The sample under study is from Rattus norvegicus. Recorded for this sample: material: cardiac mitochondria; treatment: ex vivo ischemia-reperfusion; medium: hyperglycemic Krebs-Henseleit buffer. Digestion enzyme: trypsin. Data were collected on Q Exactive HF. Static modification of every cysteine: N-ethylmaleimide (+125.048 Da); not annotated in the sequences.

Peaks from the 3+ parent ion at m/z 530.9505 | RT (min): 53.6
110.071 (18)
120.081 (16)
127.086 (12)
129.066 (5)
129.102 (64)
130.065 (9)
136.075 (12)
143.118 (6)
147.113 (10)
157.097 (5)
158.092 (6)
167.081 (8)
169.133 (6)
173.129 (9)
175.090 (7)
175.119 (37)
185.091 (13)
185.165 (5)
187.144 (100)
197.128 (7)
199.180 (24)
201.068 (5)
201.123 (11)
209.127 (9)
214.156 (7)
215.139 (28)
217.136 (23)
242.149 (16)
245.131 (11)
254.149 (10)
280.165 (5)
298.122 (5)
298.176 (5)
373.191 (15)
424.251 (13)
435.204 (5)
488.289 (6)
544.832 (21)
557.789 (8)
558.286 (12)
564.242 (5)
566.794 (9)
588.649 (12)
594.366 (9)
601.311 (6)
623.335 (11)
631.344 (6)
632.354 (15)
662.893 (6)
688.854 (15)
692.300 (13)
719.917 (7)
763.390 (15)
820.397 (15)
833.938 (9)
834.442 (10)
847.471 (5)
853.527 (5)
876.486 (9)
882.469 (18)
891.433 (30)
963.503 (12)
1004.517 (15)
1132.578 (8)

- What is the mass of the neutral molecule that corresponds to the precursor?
  First m/z − 1.00728, then × 3: 1589.830 Da.

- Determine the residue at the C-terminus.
  Arginine [R].

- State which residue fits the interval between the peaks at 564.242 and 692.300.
  gap=128.058; residue=glutamine (Q); residue mass=128.059

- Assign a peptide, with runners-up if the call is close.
  1. TLMLQIAKQEMER: 0.99

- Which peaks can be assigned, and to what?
  158.09 = y1-NH3; 175.12 = y1; 187.14 = a2; 197.13 = b2-H2O; 215.14 = b2; 373.19 = int(MLQ); 435.20 = y3; 557.79 = y9-H2O++; 564.24 = y4; 566.79 = y9++; 623.34 = y10++; 688.85 = y11++; 692.30 = y5; 820.40 = y6; 891.43 = y7; 1004.52 = y8; 1132.58 = y9

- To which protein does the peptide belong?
  Troponin I, cardiac muscle (Tnni3, P23693), residues 52 to 64.

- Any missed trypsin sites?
  1 missed, following K8.